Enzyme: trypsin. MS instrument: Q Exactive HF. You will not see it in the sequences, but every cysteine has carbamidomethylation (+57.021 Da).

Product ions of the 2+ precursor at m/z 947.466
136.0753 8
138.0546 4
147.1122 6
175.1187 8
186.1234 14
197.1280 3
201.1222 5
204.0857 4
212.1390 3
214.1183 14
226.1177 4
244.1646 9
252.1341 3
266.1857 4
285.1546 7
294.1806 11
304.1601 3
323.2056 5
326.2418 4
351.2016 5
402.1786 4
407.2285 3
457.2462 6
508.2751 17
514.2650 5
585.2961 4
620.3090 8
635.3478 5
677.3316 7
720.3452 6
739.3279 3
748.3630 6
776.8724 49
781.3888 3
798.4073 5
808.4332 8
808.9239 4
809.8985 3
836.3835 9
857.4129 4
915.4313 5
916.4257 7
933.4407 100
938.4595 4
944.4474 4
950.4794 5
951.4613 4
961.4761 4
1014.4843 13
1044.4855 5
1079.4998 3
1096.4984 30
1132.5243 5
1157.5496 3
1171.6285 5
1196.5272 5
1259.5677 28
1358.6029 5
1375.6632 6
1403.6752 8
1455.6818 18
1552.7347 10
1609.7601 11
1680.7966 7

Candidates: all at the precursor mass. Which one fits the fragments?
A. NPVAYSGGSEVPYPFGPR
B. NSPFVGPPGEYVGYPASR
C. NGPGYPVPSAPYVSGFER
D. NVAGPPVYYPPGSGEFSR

NVAGPPVYYPPGSGEFSR, option D. Looking at matched b and y ions, we get 1 for A, 2 for B, 3 for C and 16 for D.

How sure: fairly high
Marked peaks: {"136.0753": "Imm-Y", "175.1187": "y1", "186.1234": "a2", "197.1280": "internal PV", "214.1183": "b2", "226.1177": "internal AGP", "252.1341": "internal GPP", "285.1546": "b3", "294.1806": "internal PPV", "351.2016": "internal GPPV", "457.2462": "internal PPVY", "620.3090": "internal PPVYY", "635.3478": "b7", "739.3279": "y7", "776.8724": "y14 2+", "781.3888": "b8-NH3", "798.4073": "b8", "836.3835": "y8", "915.4313": "y9-H2O", "933.4407": "y9", "938.4595": "prec-H2O 2+", "944.4474": "b9-NH3", "961.4761": "b9", "1096.4984": "y10", "1259.5677": "y11", "1455.6818": "y13", "1552.7347": "y14", "1609.7601": "y15", "1680.7966": "y16"}